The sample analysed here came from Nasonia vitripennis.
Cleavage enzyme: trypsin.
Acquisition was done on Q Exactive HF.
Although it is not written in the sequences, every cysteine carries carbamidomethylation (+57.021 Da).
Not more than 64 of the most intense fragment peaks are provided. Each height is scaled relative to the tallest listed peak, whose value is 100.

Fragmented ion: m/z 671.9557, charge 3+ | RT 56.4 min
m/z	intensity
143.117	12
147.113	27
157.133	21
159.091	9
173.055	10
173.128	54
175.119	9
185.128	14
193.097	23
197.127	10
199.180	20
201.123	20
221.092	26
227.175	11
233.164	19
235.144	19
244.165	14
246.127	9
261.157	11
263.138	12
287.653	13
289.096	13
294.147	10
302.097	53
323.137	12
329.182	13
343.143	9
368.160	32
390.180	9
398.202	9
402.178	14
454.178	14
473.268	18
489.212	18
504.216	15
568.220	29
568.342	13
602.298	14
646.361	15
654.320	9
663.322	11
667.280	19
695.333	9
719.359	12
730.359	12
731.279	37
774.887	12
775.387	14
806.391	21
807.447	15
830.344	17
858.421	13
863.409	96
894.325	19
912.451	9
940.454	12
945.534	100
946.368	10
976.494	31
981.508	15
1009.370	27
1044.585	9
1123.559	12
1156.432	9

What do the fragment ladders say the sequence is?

Precursor m/z = 671.9557, charge = 3+, neutral mass = 2012.845 Da.

The y ions, taken from the C-terminus, build up from water plus a proton (19.018):
y1 147.113: +128.095 = K
y2 294.147: +147.034 = M(+15.99)
y3 454.178: +160.031 = C(+57.02)
y4 568.220: +114.042 = N
y5 731.279: +163.059 = Y
y7 1009.370: +278.091 = a gap that fits D + Y, or F + M, or M + M(+15.99) (order open)
y8 1156.432: +147.062 = F
Delta (MH+ - last y): 857.42 = an open gap

For the b series, read from the N-terminus and start from a proton (1.007):
b2 201.123: +200.116 = a gap that fits L/I + S, or T + V (order open)
b3 329.182: +128.059 = Q
b4 489.212: +160.030 = C(+57.02)
b5 602.298: +113.086 = L/I
b6 730.359: +128.061 = Q
b7 858.421: +128.062 = Q

These steps get as far as (200.116 Da)QCLQQF(278.091 Da)YNCM[Oxidation]K, leaving the gaps open. Leu and Ile weigh the same, so both are written L.

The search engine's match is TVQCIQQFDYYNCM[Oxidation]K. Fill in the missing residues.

200.116: TV, 200.116 by calculation
278.091: DY, 278.090 by calculation
Calculated mass 2012.843 Da; observed 2012.845 Da.

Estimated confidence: near certain
Marked peaks:
147.113: y(1)
173.128: a(2)
201.123: b(2)
294.147: y(2)
329.182: b(3)
390.180: y(3)-64
402.178: int(QCI)
454.178: y(3)
489.212: b(4)
568.220: y(4)
602.298: b(5)
667.280: y(5)-64
730.359: b(6)
731.279: y(5)
830.344: y(6)-64
858.421: b(7)
1009.370: y(7)
1156.432: y(8)
Likely interfering peptide: GYFLGSSQDELK, charge 2, m/z 672.33; its peaks: b(2) 221.092, b(3) 368.160, y(6) 719.359, y(7) 806.391, y(8) 863.409, y(9) 976.494, y(10) 1123.559